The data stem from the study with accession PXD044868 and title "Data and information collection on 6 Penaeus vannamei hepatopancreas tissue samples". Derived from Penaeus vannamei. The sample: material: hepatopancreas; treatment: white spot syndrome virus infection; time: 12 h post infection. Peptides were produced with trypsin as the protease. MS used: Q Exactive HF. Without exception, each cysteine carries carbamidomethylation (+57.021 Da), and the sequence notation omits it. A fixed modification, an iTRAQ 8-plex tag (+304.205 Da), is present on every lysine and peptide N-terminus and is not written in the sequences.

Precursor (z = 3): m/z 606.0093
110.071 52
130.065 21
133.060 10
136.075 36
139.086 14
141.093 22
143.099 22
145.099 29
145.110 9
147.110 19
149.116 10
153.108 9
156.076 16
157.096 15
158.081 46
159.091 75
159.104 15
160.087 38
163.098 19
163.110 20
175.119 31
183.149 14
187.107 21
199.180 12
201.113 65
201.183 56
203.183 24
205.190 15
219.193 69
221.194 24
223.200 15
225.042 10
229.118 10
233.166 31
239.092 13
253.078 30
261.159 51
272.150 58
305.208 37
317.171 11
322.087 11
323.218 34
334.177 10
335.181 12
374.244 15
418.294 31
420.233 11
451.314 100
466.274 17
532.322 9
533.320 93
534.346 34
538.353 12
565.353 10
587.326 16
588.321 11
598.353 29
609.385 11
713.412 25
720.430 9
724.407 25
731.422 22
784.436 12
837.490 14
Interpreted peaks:
* 451.31 = y1 +K
* 598.35 = y2 +M(+15.99)
* 784.44 = y3 +W
* 418.29 = b1 +L
* 533.32 = b2 +D
* 731.42 = b4 +PT
* 720.43 = y3-CH4SO
* 713.41 = b4-H2O
* 159.09 = Imm-W
Proposed peptide: LDPTLSTWM(+15.99)K (near certain, 99%)
PTMs: oxidation on M9
Formula: C68[13C]14H134N18[15N]2O23S
Mass error: -0.1 ppm
Share of listed intensity explained: 24%
Bonds covered: 6 of 9
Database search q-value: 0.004
Species: Penaeus vannamei
Order not fixed by the main ion series: P3-T4, L5-T7